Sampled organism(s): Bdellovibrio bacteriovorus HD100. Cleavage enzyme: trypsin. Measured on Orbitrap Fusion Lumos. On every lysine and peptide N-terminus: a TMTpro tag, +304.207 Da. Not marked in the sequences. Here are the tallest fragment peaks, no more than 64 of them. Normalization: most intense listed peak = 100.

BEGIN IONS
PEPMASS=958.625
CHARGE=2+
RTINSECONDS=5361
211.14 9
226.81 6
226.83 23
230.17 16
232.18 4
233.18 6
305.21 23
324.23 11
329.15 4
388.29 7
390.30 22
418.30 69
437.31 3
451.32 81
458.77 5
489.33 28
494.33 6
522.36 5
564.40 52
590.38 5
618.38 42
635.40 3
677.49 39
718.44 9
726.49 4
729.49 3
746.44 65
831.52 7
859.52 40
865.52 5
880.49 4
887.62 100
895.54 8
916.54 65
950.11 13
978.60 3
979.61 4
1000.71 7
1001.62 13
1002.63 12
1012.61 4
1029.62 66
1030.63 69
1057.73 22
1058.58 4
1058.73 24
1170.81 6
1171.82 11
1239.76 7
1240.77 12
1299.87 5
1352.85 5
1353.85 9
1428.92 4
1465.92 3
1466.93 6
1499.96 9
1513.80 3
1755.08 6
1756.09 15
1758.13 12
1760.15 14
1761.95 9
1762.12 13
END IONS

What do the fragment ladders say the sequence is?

The precursor at m/z 958.625 with charge 2+ has a neutral mass of 1915.235 Da.

y ions, from the C-terminus, starting at water plus a proton (19.018):
y1 451.32: +432.30 = K(+304.21)
y2 564.40: +113.08 = L/I
y3 677.49: +113.09 = L/I
y5 887.62: +210.13 = a gap that fits L/I + P (order open)
y6 1000.71: +113.09 = L/I
y7 1057.73: +57.02 = G
y8 1170.81: +113.08 = L/I
Whole peptide (MH+) minus the last y ion: 745.43 = unidentified residues

For the b series, read from the N-terminus and start from a proton (1.007):
b1 418.30: +417.29 = L/I with the terminal +304.21
b2 489.33: +71.03 = A
b3 618.38: +129.05 = E
b4 746.44: +128.06 = Q
b5 859.52: +113.08 = L/I
b6 916.54: +57.02 = G
b7 1029.62: +113.08 = L/I
b9 1239.76: +210.14 = a gap that fits L/I + P (order open)
b10 1352.85: +113.09 = L/I
b11 1465.92: +113.07 = L/I
MH+ - H2O - last b ion: 432.31 = K(+304.21)

From these steps alone: LAEQLGL[210.14]LLK. L is written for L/I.

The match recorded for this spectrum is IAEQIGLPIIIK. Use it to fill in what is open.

Gap 210.14 -> PI (210.137)
Peptide mass: 1915.237 Da (calculated).

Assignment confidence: secure, 99%
Peak assignments: 211.14 internal LP, 305.21 intact tag, 324.23 internal LPI, 329.15 internal AEQ, 390.30 a1, 418.30 b1, 437.31 internal LPII, 451.32 y1, 489.33 b2, 564.40 y2, 590.38 a3, 618.38 b3, 677.49 y3, 718.44 a4, 746.44 b4, 831.52 a5, 859.52 b5, 887.62 y5, 916.54 b6, 950.11 prec-NH3^2+, 1000.71 y6, 1029.62 b7, 1030.63 b7 isotope, 1057.73 y7, 1058.73 y7 isotope, 1170.81 y8, 1239.76 b9, 1352.85 b10, 1353.85 b10 isotope, 1465.92 b11